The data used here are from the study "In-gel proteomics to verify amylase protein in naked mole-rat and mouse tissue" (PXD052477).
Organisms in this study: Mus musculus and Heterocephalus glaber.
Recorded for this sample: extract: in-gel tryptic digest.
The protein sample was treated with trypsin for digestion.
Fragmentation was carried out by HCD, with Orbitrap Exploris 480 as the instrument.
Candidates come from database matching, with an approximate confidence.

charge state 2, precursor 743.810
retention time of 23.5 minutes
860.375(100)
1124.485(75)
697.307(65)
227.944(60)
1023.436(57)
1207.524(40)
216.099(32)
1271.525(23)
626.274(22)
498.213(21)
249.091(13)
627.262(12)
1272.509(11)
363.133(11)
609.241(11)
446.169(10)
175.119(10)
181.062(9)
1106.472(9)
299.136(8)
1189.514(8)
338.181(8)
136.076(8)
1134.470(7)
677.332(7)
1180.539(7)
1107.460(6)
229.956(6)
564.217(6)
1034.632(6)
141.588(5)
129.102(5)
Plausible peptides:
- SQM(ox)TYYAQC(cam)YR: 99%
Mods: oxidation on M3 and carbamidomethylation on C9; Chemical formula: C63H91N17O21S2; Monoisotopic mass: 1485.6017 Da; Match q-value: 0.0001; Measured neutral mass: 1485.605 Da; Residues whose order the peaks leave open: S1-Q2
Fragment annotation: y6 (860.375); y8 (1124.485); y5 (697.307); y7 (1023.436); y9-CH4SO (1207.524); b2 (216.099); y9 (1271.525); y4 (626.274); y3 (498.213); int M(ox)T (249.091); y9-H2O++ (627.262); b3 (363.133); b5-H2O (609.241); b4-H2O (446.169); y1 (175.119); y8-H2O (1106.472); b3-CH4SO (299.136); y2 (338.181); imm(Y) (136.076); y8-NH3 (1107.460)